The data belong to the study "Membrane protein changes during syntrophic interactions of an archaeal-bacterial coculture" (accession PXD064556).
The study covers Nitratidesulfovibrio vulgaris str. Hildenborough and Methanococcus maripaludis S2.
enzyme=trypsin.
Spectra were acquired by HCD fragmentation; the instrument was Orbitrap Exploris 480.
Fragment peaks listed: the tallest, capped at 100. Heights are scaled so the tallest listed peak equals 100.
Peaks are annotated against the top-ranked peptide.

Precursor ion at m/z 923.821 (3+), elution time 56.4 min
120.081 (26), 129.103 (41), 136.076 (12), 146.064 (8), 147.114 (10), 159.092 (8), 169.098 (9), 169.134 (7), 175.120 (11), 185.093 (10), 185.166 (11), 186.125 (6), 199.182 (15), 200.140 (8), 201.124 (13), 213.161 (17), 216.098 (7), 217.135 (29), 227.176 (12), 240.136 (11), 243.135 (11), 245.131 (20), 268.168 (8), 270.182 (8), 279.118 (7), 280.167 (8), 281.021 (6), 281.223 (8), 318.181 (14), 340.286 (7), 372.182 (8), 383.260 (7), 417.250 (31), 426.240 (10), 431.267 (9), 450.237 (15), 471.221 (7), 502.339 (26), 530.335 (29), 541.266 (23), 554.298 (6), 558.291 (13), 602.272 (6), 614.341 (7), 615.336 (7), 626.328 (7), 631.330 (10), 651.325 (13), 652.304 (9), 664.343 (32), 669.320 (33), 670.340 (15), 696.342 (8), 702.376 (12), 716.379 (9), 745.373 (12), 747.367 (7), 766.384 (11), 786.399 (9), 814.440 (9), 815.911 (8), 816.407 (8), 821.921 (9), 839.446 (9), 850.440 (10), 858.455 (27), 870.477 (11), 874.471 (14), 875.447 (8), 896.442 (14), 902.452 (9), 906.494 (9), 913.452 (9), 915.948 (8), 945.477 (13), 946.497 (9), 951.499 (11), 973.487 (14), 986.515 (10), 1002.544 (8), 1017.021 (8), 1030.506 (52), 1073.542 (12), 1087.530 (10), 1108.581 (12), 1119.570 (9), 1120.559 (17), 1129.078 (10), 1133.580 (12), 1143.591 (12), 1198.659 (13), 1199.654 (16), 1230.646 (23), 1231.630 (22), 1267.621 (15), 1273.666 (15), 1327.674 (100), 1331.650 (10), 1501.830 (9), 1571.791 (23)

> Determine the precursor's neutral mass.
The calculation (m/z − 1.00728) × 3 returns 2768.441 Da.

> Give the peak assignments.
y11 at 1327.674; y8 at 1030.506; internal PTINDQ at 669.320; y11++ at 664.343; b4 at 417.250; b5 at 530.335; y6 at 858.455; a5 at 502.339; imm(F) at 120.081; y13 at 1571.791; internal PTIND at 541.266; y19++ at 1120.559; b2 at 213.161; b11 13C at 1199.654; y7 at 973.487; internal LFG at 318.181; b11 at 1198.659; y9 at 1143.591; y5 at 745.373; imm(Y) at 136.076; a2 at 185.166; y1 at 175.120; y14++ at 850.440; internal PTIN at 426.240; y13++ at 786.399; internal LFGI at 431.267; internal GIP at 268.168; y4 at 614.341; internal INDQ at 471.221

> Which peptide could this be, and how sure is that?
- VLFGIPTINDQPFPSIGDLMYYLR, 99%

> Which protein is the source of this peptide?
Type A flavoprotein (MMP1134, Q6LY57, Methanococcus maripaludis), residues 312 to 335; number of other genes with the same peptide: 1.

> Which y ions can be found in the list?
y1, y4, y5, y6, y7, y8, y9, y11, y13, y14 and y19.